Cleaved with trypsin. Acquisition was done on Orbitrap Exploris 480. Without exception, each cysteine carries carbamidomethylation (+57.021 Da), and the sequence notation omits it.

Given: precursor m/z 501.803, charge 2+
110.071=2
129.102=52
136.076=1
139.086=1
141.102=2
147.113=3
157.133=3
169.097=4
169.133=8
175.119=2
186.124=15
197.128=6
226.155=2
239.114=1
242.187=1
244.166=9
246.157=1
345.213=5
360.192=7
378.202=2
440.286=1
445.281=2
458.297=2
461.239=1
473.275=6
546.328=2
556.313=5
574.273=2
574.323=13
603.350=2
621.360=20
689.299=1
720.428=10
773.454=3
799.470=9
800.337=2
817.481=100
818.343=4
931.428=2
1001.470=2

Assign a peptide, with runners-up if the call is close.
GKPVYLTPK - 99%

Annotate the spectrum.
y(1)-H2O	129.102
immonium Y	136.076
y(1)	147.113
b(2)-NH3	169.097
int(PV-CO)	169.133
b(2)	186.124
int(PV)	197.128
y(2)-H2O	226.155
y(2)	244.166
y(3)	345.213
int(PVY)	360.192
int(YLT)	378.202
y(4)-H2O	440.286
y(4)	458.297
int(PVYL)	473.275
int(PVYLT)	574.323
y(5)-H2O	603.350
y(5)	621.360
y(6)	720.428
y(7)-H2O	799.470
y(7)	817.481

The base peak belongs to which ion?
Assignment for m/z 817.481: y(7), i.e. the last 7 residues (PVYLTPK), charge 1+.

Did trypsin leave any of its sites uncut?
Missed cleavages: none.